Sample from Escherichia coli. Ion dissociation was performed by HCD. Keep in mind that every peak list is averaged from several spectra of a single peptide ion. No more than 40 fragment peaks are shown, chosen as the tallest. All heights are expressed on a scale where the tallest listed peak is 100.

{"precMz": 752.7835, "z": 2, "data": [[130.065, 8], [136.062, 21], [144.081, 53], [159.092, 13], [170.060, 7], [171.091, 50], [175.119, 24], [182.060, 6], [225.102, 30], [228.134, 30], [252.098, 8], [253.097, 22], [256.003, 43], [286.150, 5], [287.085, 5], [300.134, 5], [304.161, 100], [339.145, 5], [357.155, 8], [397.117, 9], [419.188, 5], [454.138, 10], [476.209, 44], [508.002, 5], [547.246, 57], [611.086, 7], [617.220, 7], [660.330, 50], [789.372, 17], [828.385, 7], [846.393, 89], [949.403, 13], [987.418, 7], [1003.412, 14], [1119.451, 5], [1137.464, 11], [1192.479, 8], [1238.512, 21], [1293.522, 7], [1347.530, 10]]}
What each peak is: 175.119 (y1); 304.161 (y2); 419.188 (y3); 476.209 (y4); 547.246 (y5); 660.330 (y6); 789.372 (y7); 846.393 (y8); 949.403 (y9); 1137.464 (y11); 286.150 (y2-H2O); 828.385 (y8-H2O); 1119.451 (y11-H2O); 159.092 (immonium W)
Candidate: WT(ph)GMCGELAGDER
P(correct): 0.99
Formula: C58H90N17O24PS2 | Monoisotopic mass: 1503.5524 Da | Intensity explained: 52% | Protein: Phosphoenolpyruvate-protein phosphotransferase (ptsI, P08839)